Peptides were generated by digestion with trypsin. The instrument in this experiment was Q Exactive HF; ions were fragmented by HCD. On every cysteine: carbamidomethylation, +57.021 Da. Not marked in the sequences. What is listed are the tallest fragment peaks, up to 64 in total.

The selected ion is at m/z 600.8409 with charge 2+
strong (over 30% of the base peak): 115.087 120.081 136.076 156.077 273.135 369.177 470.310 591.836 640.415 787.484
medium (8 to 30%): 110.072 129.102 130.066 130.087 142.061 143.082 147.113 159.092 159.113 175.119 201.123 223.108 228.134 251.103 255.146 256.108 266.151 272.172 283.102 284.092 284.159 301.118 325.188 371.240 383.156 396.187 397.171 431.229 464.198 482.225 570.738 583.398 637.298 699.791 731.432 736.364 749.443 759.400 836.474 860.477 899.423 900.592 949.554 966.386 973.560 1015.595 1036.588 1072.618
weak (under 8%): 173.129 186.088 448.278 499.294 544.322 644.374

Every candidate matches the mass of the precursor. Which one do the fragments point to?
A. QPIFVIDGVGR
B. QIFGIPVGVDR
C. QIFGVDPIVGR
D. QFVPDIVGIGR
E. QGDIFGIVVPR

E; QGDIFGIVVPR. The b and y ion matches total 2 for A, 2 for B, 2 for C, 2 for D and 11 for E.

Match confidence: 0.99
Ions assigned:
120.081,Imm-F
175.119,y1
186.088,b2
255.146,y2-NH3
272.172,y2
283.102,b3-H2O
301.118,b3
371.240,y3
396.187,b4-H2O
397.171,b4-NH3
470.310,y4
499.294,y9-H2O^2
583.398,y5
591.836,precursor-H2O^2
640.415,y6
787.484,y7
1015.595,y9
1072.618,y10